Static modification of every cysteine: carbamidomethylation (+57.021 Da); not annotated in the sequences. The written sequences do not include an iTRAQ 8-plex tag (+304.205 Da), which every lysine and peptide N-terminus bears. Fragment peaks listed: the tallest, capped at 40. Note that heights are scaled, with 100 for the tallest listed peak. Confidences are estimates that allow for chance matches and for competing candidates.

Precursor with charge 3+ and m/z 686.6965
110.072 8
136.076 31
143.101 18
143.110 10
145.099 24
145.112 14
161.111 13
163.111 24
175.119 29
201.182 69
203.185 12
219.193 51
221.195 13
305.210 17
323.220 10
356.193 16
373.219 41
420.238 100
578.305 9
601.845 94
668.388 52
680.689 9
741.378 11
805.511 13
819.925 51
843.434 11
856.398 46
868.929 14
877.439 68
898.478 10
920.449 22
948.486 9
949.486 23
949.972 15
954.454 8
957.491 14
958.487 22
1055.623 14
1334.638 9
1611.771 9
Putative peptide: N(+0.98)GTYDFSYKPTR
Conf.: 0.99
Competing matches: none
Modified residues: deamidation on N1
Monoisotopic mass: 2057.0679 Da
Bonds covered: 8 of 11
Protein: Putative filamin-A isoform X3 (C7M84_021887, A0A423U897)
Residues whose order the peaks leave open: G2-T3, S7-Y8, P10-T11
Peak labels: {"175.119": "y(1)+", "373.219": "y(3)+", "805.511": "y(4)+", "1055.623": "y(6)+", "601.845": "y(7)++", "819.925": "y(11)++", "420.238": "b(1)+", "578.305": "b(3)+", "741.378": "b(4)+", "856.398": "b(5)+", "843.434": "b(9)++", "356.193": "y(3)-NH3+", "680.689": "p-H2O+++", "136.076": "Y immonium"}

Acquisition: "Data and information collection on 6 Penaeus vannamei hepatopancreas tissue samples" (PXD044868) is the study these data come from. The sample was taken from Penaeus vannamei. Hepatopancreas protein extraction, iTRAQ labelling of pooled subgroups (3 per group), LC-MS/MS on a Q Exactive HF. Recorded for this sample: material: hepatopancreas; treatment: white spot syndrome virus infection; time: 12 h post infection. Proteolysis was carried out with trypsin. Mass spectrometer used: Q Exactive HF.